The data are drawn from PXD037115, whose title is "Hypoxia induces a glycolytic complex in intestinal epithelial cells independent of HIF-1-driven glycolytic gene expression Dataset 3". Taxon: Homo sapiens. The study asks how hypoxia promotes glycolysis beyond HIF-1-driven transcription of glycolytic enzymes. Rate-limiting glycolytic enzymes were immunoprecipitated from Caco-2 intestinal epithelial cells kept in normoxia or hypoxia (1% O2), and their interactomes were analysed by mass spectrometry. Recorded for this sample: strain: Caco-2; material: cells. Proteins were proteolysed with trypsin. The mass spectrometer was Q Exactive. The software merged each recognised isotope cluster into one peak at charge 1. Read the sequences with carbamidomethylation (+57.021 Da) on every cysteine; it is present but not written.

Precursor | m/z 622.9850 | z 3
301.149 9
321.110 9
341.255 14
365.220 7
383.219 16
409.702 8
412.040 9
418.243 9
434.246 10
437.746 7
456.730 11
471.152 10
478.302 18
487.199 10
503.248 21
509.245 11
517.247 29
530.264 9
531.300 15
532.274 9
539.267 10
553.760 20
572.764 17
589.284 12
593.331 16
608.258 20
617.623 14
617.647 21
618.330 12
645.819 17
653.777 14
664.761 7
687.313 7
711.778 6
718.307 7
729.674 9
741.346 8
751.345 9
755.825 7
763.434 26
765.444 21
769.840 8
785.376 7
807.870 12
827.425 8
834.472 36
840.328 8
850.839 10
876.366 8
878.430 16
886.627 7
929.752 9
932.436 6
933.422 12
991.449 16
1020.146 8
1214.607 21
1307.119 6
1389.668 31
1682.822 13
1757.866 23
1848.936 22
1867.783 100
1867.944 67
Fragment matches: 365.220 y3+ +FAK; 478.302 y4+ +I; 593.331 y5+ +D; 763.434 y7+ +GL; 834.472 y8+ +A; 1682.822 y16+; 932.436 b9+; 1389.668 b14+; 741.346 y14-NH3++
Rank 1: LAALNPESNTAGLDIFAK plus a sodium ion in place of a proton (+21.982 Da), site not determined (uncertain, 40%)